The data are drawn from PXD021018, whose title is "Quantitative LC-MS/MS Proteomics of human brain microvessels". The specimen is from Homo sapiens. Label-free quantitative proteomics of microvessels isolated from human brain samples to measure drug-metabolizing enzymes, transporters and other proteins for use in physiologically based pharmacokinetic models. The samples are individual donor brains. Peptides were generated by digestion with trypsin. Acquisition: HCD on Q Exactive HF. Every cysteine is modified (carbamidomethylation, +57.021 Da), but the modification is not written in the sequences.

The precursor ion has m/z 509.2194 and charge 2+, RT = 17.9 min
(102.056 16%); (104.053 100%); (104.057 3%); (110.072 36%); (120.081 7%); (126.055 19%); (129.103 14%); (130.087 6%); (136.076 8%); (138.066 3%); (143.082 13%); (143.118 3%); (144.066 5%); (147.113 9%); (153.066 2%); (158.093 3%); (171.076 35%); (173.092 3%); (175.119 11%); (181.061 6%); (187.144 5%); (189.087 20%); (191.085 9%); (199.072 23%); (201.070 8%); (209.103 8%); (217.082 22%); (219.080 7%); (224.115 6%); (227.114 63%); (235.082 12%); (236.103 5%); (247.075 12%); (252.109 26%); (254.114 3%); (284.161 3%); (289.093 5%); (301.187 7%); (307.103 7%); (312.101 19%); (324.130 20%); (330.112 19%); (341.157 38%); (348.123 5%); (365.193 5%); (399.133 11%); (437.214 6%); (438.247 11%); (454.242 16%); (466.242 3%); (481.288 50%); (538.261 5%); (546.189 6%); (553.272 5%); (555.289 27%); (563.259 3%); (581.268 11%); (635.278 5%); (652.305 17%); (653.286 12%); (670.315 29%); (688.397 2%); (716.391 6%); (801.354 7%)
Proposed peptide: ESMDTINHA
Chance of being right: 0.99
PTMs: none; Calculated mass: 1016.4233 Da; Error: +0.9 ppm; Share of listed intensity explained: 64%; Backbone bonds with an ion: 6 of 8; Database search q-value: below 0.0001; Protein match: Laminin subunit alpha-4 (LAMA4, Q16363); Residues: 373-381; Termini: one end was not made by the enzyme; Residues the ladder does not order: E1-S2, H8-A9
Identified fragments: 227.114 y2, 341.157 y3, 454.242 y4, 555.289 y5, 670.315 y6, 801.354 y7, 217.082 b2, 348.123 b3, 209.103 y2-H2O, 324.130 y3-NH3, 437.214 y4-NH3, 538.261 y5-NH3, 652.305 y6-H2O, 653.286 y6-NH3, 199.072 b2-H2O, 330.112 b3-H2O, 546.189 b5-H2O, 102.056 a1, 189.087 a2, 191.085 int SM-CO, 201.070 int SM-H2O, 219.080 int SM, 224.115 int NH-CO, 247.075 int MD, 252.109 int NH, 365.193 int INH, 466.242 int TINH, 104.053 imm. M, 110.072 imm. H